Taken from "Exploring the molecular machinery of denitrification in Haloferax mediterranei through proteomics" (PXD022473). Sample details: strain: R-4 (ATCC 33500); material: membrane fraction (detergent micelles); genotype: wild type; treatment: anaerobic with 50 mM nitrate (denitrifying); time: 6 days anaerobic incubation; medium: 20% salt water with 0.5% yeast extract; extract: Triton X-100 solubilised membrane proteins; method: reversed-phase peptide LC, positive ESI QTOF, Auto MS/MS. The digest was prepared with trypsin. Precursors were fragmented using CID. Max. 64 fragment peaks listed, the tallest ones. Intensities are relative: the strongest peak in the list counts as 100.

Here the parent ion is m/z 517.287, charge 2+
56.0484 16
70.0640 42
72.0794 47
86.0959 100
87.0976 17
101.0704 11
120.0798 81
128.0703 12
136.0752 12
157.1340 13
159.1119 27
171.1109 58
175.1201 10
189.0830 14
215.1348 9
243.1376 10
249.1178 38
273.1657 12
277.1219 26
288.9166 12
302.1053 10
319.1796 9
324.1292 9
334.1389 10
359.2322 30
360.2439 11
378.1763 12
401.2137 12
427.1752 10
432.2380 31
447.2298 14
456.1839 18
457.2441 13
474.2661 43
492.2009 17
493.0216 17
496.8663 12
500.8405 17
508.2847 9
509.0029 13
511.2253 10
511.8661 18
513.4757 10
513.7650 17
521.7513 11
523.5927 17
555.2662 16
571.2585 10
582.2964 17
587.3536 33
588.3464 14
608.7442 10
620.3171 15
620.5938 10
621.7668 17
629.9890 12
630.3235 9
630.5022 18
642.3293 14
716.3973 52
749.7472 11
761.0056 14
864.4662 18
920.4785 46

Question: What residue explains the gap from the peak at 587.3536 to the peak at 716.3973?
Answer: It works out to 129.0437, which fits glutamate (E) (residue mass 129.0426).

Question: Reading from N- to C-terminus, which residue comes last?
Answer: Arginine (R).

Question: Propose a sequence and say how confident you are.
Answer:
#1 LGFELDALR [high]

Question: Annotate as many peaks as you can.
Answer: immonium L/I (86.0959), immonium F (120.0798), b2 (171.1109), y6 (716.3973), y8 (920.4785), y4 (474.2661), y5 (587.3536), y7^2 (432.2380), immonium L/I+i (87.0976), b4 (447.2298), y4-NH3 (457.2441), y1 (175.1201), int GFE (334.1389), prec-H2O^2 (508.2847)

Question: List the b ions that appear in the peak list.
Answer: b2 and b4.